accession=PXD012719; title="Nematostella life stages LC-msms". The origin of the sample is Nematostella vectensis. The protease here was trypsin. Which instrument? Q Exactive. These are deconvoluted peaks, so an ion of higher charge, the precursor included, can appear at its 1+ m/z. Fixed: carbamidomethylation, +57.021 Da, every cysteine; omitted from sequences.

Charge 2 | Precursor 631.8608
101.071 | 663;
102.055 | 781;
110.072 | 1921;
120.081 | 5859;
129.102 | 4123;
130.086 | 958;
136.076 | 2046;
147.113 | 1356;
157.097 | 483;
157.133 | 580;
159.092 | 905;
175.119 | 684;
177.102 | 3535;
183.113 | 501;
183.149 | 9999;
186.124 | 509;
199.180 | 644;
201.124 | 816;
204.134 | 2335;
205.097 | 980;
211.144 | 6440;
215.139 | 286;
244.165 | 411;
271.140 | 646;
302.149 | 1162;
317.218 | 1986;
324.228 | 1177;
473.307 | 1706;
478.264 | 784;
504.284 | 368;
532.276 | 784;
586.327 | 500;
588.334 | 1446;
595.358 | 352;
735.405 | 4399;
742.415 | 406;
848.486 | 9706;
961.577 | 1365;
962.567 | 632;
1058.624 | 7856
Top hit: GFPILFDGVLGK
Estimated confidence: 0.99
Precursor error: -0.0 ppm
Intensity explained: 83%
Backbone bonds with an ion: 9 of 11
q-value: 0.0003
Species: Nematostella vectensis
Residues the ladder does not order: G1-F2, G8-V9
Ions assigned:
120.081	imm(F)
129.102	y1-H2O
130.086	y1-NH3
147.113	y1
157.097	int GV
177.102	a2
183.149	int PI-CO
186.124	y2-H2O
204.134	y2
205.097	b2
211.144	int PI
302.149	b3
317.218	y3
324.228	int PIL
473.307	y5
586.327	int PILFD
588.334	y6
735.405	y7
848.486	y8
961.577	y9
1058.624	y10